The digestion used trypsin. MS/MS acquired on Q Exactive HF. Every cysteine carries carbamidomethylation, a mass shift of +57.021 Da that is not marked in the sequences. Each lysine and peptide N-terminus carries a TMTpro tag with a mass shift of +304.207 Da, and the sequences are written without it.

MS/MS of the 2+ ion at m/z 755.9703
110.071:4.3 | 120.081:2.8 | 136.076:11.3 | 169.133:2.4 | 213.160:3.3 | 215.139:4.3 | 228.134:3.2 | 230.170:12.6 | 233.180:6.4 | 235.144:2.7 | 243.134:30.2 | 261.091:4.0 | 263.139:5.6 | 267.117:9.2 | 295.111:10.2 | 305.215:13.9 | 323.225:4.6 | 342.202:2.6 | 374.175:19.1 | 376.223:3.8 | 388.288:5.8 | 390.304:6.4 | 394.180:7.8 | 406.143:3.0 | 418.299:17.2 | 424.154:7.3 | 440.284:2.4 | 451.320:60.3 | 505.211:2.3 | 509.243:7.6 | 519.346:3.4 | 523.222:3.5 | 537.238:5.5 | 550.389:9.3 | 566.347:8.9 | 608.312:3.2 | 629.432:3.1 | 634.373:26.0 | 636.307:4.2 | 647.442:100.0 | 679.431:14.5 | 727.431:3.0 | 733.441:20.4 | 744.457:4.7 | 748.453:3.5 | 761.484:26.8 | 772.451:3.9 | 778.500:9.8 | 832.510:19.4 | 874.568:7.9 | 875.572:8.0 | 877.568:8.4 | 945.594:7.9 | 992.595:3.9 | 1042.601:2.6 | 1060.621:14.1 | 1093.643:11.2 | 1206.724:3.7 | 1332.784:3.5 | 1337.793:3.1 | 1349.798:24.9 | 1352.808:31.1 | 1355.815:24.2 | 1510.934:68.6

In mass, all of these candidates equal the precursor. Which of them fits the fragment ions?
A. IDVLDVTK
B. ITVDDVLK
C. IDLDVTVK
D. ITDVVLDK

Choose D, ITDVVLDK. Match counts for b and y ions: 5 for A, 8 for B, 5 for C and 14 for D.

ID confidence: firm, 99%
Fragment matches:
- precursor, 1510.93
- y1, 451.32
- b3, 634.37
- b4, 733.44
- b5, 832.51
- b1, 418.30
- y3, 679.43
- b7, 1060.62
- tag ion, 305.22
- y7, 1093.64
- y4, 778.50
- y2, 566.35
- y5, 877.57
- b6, 945.59
- a1, 390.30
- y6, 992.60
- b2, 519.35
- b7-H2O, 1042.60